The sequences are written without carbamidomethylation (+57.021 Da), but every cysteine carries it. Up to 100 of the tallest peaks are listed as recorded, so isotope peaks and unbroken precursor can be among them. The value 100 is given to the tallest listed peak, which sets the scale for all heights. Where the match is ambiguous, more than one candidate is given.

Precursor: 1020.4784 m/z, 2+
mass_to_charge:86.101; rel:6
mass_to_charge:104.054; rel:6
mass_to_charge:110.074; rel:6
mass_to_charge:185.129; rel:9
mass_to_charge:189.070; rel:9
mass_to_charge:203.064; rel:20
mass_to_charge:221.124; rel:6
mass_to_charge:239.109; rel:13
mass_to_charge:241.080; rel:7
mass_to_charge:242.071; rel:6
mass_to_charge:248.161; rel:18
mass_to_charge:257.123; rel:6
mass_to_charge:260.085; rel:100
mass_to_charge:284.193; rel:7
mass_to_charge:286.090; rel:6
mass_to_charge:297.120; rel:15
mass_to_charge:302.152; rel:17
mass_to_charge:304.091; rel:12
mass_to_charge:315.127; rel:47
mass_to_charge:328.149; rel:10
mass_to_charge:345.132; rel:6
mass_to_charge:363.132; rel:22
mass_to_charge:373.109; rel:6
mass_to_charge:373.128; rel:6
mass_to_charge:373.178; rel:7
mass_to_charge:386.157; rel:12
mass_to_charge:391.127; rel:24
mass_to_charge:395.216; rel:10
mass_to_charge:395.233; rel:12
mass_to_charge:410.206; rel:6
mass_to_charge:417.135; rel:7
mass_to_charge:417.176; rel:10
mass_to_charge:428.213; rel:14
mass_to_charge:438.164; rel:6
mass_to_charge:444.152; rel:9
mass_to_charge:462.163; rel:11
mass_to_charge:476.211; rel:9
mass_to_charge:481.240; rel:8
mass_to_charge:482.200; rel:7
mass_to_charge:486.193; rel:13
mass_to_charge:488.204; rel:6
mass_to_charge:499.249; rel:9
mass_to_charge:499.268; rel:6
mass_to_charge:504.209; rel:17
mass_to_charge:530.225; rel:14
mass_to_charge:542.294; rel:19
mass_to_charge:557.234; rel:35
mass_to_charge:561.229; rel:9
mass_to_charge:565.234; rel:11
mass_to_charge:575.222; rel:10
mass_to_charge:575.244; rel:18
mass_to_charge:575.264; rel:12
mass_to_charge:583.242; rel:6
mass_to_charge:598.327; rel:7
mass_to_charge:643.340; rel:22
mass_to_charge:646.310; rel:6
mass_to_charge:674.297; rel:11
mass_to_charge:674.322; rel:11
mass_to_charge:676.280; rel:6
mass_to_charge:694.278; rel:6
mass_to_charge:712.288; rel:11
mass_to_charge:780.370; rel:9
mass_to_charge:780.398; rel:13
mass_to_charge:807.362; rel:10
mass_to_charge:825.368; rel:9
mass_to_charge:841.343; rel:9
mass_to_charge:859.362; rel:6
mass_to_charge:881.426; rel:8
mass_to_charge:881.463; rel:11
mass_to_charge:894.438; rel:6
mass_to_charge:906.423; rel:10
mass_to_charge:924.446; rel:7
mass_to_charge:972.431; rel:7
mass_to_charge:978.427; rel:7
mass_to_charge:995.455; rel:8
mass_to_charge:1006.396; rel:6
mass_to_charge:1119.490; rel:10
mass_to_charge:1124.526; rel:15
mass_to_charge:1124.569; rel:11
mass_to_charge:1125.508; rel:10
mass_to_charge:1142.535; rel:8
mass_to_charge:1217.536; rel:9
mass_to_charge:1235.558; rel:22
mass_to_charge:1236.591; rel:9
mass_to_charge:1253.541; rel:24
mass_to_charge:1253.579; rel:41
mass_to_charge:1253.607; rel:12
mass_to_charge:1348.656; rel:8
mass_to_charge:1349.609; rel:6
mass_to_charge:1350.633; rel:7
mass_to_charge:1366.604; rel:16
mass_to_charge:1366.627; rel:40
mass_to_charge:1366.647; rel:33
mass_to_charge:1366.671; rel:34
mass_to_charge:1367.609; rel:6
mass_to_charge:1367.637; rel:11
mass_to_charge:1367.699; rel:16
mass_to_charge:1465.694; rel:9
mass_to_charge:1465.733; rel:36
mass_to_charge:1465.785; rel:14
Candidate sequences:
#1 SDGMLAVIENETHTFFTK (99%)
Modifications: none | Chemical formula: C90H138N22O30S | Theoretical neutral mass: 2038.9670 Da | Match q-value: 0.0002 | Order not shown by the fragments: S1-D2, N10-E11, T17-K18
Ions assigned:
104.054: M immonium
110.074: H immonium
203.064: b2+
242.071: b3-H2O+
248.161: y2+
260.085: b3+
302.152: int. GML
363.132: a4+
373.109: b4-H2O+
391.127: b4+
395.233: y3+
417.176: int. DGML
482.200: int. NETH
486.193: b5-H2O+
504.209: b5+
542.294: y4+
557.234: b6-H2O+
575.244: b6+
643.340: y5+
674.322: b7+
780.398: y6+
881.463: y7+
1124.526: y9+
1235.558: y10-H2O+
1253.579: y10+
1348.656: y11-H2O+
1349.609: y11-NH3+
1366.671: y11+
1465.733: y12+

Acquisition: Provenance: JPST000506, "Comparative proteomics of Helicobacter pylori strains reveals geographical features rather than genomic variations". Conditions of this sample: organism: Helicobacter pylori. Peptides were generated by digestion with trypsin.